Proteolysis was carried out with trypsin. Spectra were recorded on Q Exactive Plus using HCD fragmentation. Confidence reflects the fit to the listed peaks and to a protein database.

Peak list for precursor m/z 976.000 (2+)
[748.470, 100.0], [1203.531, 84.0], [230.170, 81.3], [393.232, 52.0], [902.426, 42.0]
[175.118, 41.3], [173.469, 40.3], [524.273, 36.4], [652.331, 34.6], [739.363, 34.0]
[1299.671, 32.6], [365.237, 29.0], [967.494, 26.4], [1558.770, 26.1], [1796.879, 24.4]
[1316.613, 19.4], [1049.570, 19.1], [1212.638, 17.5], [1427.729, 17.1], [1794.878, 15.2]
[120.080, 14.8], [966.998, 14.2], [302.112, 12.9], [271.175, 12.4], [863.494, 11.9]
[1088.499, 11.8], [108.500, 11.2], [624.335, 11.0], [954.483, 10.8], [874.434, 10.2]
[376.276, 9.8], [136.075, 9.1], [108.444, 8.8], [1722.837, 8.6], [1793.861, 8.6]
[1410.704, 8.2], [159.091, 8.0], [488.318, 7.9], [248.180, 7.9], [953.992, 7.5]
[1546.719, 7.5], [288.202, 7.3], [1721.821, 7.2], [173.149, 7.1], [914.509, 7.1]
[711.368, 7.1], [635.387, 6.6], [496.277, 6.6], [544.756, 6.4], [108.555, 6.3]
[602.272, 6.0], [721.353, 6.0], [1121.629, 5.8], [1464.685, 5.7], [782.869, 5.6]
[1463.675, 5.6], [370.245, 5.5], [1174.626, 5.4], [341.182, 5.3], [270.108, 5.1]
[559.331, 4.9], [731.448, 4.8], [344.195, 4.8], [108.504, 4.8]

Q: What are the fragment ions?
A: y(1) +R (175.118) | y(2) +L (288.202) | y(4) +TV (488.318) | y(5) +F (635.387) | y(6) +L (748.470) | y(7) +D (863.494) | y(8) +W (1049.570) | y(9) +Y (1212.638) | y(10) +S (1299.671) | y(11) +Q (1427.729) | y(12) +M (1558.770) | b(1) +[TMT6plex]-Y (393.232) | b(2) +M (524.273) | b(3) +Q (652.331) | b(4) +S (739.363) | b(5) +Y (902.426) | b(6) +W (1088.499) | b(7) +D (1203.531) | b(8) +L (1316.613) | b(9) +F (1463.675) | y(2)-NH3 (271.175) | y(3)-NH3 (370.245) | y(6)-NH3 (731.448) | y(11)-NH3 (1410.704) | b(4)-H2O (721.353) | b(10)-H2O (1546.719) | a(1) (365.237) | a(2) (496.277) | a(3) (624.335) | a(4) (711.368) | a(5) (874.434) | precursor-H2O++ (966.998) | precursor-NH3++ (967.494) | int. WD (302.112) | imm. F (120.080) | imm. Y (136.075) | imm. W (159.091) | whole tag (230.170) | b(9) iso1 (1464.685)

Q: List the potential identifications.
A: [TMT6plex]-YMQSYWDLFTVLR (confidence 0.99)

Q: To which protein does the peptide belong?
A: Sterol 24-C-methyltransferase (CTHT_0006340, G0RYD9, Chaetomium thermophilum), residues 308 to 320.

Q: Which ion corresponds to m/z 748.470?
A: m/z 748.470: y(6), the last 6 residues (LFTVLR), charge 1+.

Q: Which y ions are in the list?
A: y1, y2, y4, y5, y6, y7, y8, y9, y10, y11 and y12.

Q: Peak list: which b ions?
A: b1, b2, b3, b4, b5, b6, b7, b8 and b9.